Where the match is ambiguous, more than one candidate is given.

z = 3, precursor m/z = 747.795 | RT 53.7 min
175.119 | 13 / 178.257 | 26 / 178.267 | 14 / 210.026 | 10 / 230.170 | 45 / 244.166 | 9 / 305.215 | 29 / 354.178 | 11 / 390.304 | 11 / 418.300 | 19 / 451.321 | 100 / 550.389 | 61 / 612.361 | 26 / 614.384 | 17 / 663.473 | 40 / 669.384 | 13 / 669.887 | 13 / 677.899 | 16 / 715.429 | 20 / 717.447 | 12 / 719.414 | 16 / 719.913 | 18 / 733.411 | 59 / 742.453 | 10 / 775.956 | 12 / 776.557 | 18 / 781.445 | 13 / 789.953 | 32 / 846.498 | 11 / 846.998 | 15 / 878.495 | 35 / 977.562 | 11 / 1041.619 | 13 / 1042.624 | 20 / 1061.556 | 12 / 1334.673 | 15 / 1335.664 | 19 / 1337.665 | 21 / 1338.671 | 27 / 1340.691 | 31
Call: [TMTpro]-IK[TMTpro]EEDNQLIVK[TMTpro], 0.99
PTMs: a TMTpro tag on the N-terminus, a TMTpro tag on K2 and a TMTpro tag on K11
Elemental formula: C82[13C]21H176N18[15N]6O29
Monoisotopic mass: 2240.3562 Da
Intensity explained: 51%
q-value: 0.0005
Residues the ladder does not order: K2-D5
Peaks accounted for:
- 451.321: y1
- 550.389: y2
- 733.411: b7++
- 663.473: y3
- 789.953: b8++
- 305.215: whole tag
- 612.361: b5++
- 418.300: b1
- 776.557: y4
- 846.998: b9++ M+1
- 669.887: b6++ M+1
- 781.445: b8-NH3++
- 669.384: b6++
- 846.498: b9++
- 390.304: a1

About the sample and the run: Sample source (organism): Mus musculus. Experimental condition: material: heart. The proteins underwent trypsin digestion. Peptides were fragmented with HCD and the spectra were recorded on Orbitrap Fusion Lumos.